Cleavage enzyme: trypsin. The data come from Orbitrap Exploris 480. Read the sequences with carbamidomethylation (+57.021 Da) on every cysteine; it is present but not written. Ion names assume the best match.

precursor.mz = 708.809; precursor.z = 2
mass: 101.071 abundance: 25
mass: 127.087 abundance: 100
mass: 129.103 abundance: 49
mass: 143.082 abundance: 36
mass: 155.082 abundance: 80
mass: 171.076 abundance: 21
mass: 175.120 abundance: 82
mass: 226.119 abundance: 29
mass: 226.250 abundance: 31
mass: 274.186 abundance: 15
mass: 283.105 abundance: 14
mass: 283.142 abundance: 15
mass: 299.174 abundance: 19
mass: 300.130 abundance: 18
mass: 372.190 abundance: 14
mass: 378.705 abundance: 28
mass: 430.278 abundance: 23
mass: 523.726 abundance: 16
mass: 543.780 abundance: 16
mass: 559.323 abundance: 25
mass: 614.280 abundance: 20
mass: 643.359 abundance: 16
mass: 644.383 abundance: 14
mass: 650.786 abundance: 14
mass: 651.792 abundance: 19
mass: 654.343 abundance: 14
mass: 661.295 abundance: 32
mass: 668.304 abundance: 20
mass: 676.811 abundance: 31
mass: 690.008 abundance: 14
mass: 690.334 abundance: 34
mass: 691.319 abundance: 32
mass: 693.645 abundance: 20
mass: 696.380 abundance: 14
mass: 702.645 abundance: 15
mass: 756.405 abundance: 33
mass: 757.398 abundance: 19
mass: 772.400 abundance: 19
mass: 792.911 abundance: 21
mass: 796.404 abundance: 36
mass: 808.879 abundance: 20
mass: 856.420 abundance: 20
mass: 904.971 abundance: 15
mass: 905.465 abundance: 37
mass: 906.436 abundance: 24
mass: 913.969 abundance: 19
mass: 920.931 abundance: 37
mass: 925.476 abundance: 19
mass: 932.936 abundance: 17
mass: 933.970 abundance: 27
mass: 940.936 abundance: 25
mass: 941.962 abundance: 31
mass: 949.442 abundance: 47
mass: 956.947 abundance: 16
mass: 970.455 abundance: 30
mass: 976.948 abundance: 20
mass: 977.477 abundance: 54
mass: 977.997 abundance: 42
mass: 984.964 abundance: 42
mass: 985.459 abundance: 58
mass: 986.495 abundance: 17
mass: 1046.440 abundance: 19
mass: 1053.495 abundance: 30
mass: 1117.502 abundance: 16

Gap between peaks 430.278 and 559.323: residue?
Spacing 129.045 -> glutamate (E), residue mass 129.043.

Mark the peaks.
175.120 y1 | 274.186 y2 | 430.278 y4 | 559.323 y5 | 696.380 y6 | 856.420 y7 | 970.455 y8 | 1117.502 y9 | 651.792 y11^2 | 300.130 b3 | 1053.495 y9-CH4SO | 614.280 y10-H2O^2 | 283.105 b3-NH3 | 676.811 parent-CH4SO^2 | 101.071 Imm-Q

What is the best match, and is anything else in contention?
NGQM(ox)NCHEGVVR (high, 99%)

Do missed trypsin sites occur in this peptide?
Missed cleavages: none.